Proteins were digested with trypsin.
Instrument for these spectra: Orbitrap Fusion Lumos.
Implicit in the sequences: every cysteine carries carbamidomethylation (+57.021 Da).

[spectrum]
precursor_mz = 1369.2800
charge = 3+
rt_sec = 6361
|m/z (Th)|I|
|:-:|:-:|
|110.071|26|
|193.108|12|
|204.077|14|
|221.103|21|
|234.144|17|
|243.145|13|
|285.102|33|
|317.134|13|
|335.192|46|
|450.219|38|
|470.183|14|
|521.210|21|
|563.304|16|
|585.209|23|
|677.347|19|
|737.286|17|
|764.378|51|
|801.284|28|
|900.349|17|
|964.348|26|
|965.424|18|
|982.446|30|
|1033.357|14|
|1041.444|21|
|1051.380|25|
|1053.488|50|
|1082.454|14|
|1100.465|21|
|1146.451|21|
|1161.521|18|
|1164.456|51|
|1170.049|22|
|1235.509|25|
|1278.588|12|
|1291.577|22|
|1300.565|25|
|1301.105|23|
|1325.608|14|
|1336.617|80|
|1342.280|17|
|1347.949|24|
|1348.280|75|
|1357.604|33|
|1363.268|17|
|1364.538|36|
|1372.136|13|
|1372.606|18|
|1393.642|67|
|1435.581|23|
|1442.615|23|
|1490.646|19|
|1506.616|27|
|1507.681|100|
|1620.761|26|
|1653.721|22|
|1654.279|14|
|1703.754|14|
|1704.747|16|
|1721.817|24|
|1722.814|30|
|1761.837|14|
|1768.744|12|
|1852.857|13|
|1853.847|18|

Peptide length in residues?
37 amino acid residues.

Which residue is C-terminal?
Lysine (K)

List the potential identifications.
* HM[Oxidation]NADTDYSIAEAAFNKGETAMTINGPWAW[Dioxidation]SNIDTSK | strong, 90%

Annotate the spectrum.
imm(H) at 110.071 | b2-64 at 221.103 | y2 at 234.144 | NK internal at 243.145 | b2 at 285.102 | y3 at 335.192 | y4 at 450.219 | b4 at 470.183 | b5-64 at 521.210 | y5 at 563.304 | b5 at 585.209 | y6 at 677.347 | b7-64 at 737.286 | y7 at 764.378 | b7 at 801.284 | b8-64 at 900.349 | b8 at 964.348 | y8-17 at 965.424 | y8 at 982.446 | b9-18 at 1033.357 | b19^2 at 1041.444 | b9 at 1051.380 | y9 at 1053.488 | b10-64 at 1100.465 | b10-18 at 1146.451 | b10 at 1164.456 | y21^2 at 1170.049 | b11 at 1235.509 | y11 at 1336.617 | p-64^3 at 1347.949 | p-64^3 isotope at 1348.280 | p-18^3 at 1363.268 | b12 at 1364.538 | y12 at 1393.642 | b13 at 1435.581 | b14-64 at 1442.615 | y13-17 at 1490.646 | b14 at 1506.616 | y13 at 1507.681 | y14 at 1620.761 | y15 at 1721.817 | y15 isotope at 1722.814 | y16 at 1852.857 | y16 isotope at 1853.847

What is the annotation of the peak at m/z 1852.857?
The peak at m/z 1852.857 is assigned to y16, which represents the last 16 residues (MTINGPWAWSNIDTSK), charge 1+.

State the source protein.
Maltose/maltodextrin-binding periplasmic protein (malE, P0AEX9, Escherichia coli), residues 229 to 265.